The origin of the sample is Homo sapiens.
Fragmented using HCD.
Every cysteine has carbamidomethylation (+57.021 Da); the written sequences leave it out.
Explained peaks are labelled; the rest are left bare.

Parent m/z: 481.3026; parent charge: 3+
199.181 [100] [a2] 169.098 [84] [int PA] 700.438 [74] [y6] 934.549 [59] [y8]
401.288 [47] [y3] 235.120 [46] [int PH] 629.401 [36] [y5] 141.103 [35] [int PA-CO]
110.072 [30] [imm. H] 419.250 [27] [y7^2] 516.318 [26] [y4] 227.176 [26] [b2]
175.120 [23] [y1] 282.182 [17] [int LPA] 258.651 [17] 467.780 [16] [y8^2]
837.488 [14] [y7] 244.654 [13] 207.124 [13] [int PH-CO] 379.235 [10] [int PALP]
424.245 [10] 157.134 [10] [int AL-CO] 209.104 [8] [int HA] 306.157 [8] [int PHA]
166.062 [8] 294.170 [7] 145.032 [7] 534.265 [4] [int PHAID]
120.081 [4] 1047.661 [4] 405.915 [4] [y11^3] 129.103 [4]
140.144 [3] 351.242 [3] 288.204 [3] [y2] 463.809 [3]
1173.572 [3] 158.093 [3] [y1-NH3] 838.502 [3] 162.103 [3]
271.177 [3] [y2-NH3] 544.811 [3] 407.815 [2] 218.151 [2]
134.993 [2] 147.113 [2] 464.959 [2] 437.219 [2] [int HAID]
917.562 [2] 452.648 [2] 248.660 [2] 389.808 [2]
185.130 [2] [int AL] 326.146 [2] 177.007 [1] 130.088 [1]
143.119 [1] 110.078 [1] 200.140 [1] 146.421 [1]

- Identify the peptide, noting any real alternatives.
  * ILPALPHAIDLLR - 0.99